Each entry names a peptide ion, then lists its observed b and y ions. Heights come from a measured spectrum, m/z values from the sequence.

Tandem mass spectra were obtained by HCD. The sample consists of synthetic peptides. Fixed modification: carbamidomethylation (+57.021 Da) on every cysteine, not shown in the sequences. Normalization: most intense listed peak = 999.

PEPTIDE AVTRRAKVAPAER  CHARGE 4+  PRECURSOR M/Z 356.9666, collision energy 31
171.113, 47 [b2]
175.119, 393 [y1]
236.629, 538 [y4++]
292.685, 39 [b5++]
294.859, 31 [b8+++]
304.162, 364 [y2]
318.538, 76 [b9+++]
328.204, 15 [b6++]
350.889, 154 [b10+++]
374.568, 20 [b11+++]
375.199, 999 [y3]
392.251, 502 [b7++]
418.918, 40 [y11+++]
441.785, 305 [b8++]
451.941, 43 [y12+++]
472.251, 907 [y4]
477.304, 626 [b9++]
543.289, 38 [y5]
561.349, 16 [b11++]
655.400, 23 [b6]

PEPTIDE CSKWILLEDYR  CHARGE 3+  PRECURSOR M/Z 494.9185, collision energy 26
175.119, 286 [y1]
248.070, 20 [b2]
338.182, 522 [y2]
348.172, 274 [y5++]
376.165, 29 [b3]
394.710, 189 [b6++]
404.714, 32 [y6++]
451.252, 83 [b7++]
453.209, 287 [y3]
562.244, 127 [b4]
582.252, 968 [y4]
661.859, 20 [y10++]
675.328, 668 [b5]
695.336, 999 [y5]
788.412, 543 [b6]
808.420, 225 [y6]
901.496, 29 [b7]

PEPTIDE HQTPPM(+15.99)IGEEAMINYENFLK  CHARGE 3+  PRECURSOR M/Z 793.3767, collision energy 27
147.113, 347 [y1]
260.197, 161 [y2]
261.158, 114 [y4++]
281.143, 120 [b5++]
354.660, 147 [b6++]
367.172, 133 [b3]
439.713, 368 [b8++]
504.234, 132 [b9++]
568.756, 335 [b10++]
604.274, 763 [b11++]
650.351, 186 [y5]
669.794, 171 [b12++]
708.313, 508 [b6]
813.414, 419 [y6]
821.397, 380 [b7]
878.419, 132 [b8]
927.457, 999 [y7]
1040.541, 758 [y8]
1171.582, 530 [y9]
1207.541, 170 [b11]
1242.619, 354 [y10]

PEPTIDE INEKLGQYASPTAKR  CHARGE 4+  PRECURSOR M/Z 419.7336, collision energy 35
175.119, 266 [y1]
187.629, 7 [y3++]
228.134, 47 [b2]
238.153, 21 [y4++]
286.679, 457 [y5++]
303.214, 56 [y2]
328.192, 6 [b6++]
330.195, 188 [y6++]
357.177, 20 [b3]
365.714, 44 [y7++]
374.251, 188 [y3]
440.586, 8 [y12+++]
447.246, 61 [y8++]
475.299, 338 [y4]
485.272, 116 [b4]
511.275, 12 [y9++]
521.614, 7 [y14+++]
539.786, 43 [y10++]
572.352, 999 [y5]
596.328, 34 [y11++]
598.356, 7 [b5]
655.377, 7 [b6]
659.383, 625 [y6]
660.375, 229 [y12++]
724.896, 14 [y13++]
730.421, 287 [y7]
893.484, 98 [y8]
946.499, 6 [b8]
1078.564, 19 [y10]
1191.648, 6 [y11]

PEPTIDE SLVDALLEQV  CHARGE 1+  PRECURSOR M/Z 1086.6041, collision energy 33
118.086, 24 [y1]
201.123, 429 [b2]
246.145, 246 [y2]
300.192, 178 [b3]
375.187, 53 [y3]
415.219, 404 [b4]
486.256, 999 [b5]
488.271, 44 [y4]
599.340, 709 [b6]
601.356, 18 [y5]
712.424, 180 [b7]
841.467, 62 [b8]

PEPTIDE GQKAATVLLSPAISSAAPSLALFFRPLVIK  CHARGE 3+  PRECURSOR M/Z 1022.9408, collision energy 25
147.113, 204 [y1]
385.219, 170 [b4]
456.257, 195 [b5]
557.304, 171 [b6]
656.373, 374 [b7]
750.969, 398 [y13++]
769.457, 192 [b8]
786.487, 157 [y14++]
882.541, 497 [b9]
909.038, 140 [y17++]
969.573, 460 [b10]
1049.625, 999 [y20++]
1093.141, 671 [y21++]
1149.683, 384 [y22++]
1203.761, 182 [y10]
1206.225, 552 [y23++]
1306.283, 197 [y25++]
1354.779, 173 [b27++]
1500.930, 478 [y13]

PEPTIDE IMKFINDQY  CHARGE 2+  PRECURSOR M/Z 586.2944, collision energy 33
182.081, 999 [y1]
245.132, 389 [b2]
310.140, 198 [y2]
373.227, 243 [b3]
425.167, 73 [y3]
431.728, 187 [b7++]
520.295, 961 [b4]
539.210, 100 [y4]
633.379, 402 [b5]
652.294, 65 [y5]
747.422, 246 [b6]
799.362, 67 [y6]
862.449, 305 [b7]
927.457, 745 [y7]
990.508, 153 [b8]
1058.498, 357 [y8]